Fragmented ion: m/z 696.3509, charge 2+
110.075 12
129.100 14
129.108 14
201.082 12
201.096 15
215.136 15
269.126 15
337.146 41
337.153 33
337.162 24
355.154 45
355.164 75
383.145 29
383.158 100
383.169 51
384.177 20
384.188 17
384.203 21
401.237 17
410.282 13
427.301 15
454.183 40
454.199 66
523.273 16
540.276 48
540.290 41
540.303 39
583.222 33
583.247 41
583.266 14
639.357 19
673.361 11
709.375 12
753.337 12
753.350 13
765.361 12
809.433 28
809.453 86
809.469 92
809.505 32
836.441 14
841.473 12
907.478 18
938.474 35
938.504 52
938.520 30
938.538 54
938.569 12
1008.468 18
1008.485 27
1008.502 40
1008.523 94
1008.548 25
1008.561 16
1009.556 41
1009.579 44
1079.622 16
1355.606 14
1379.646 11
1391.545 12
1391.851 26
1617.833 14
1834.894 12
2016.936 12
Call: [-17.0265]-QDGVAELGVRPGGGP
Certainty: 90%
Modifications: cyclisation to pyroglutamate on the N-terminus
Bond coverage: 6 of 14
Neutral mass: 1390.687 Da
Matched peaks: y5 (384.19), y6 (540.29), y7 (639.36), y9 (809.47), y10 (938.50), y11 (1009.56), b4 (383.16), b5 (454.20), b6 (583.25), b8 (753.34), b10 (1008.50), y4-H2O (269.13), y6-NH3 (523.27), a4 (355.16)

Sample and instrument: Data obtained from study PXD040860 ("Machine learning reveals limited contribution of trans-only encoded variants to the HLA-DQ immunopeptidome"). Source organism: Homo sapiens. Sample conditions: run type: fraction series; strain: IHW09072; material: HLA-homozygous B lymphoblastoid cells; medium: RPMI with 15% fetal bovine serum and sodium pyruvate; extract: HLA-DQ-bound peptides (SPVL3 antibody affinity eluate); fraction: RP-HPLC fraction 20. The peptides went into the measurement without being digested by a protease. Recorded on TripleTOF 5600.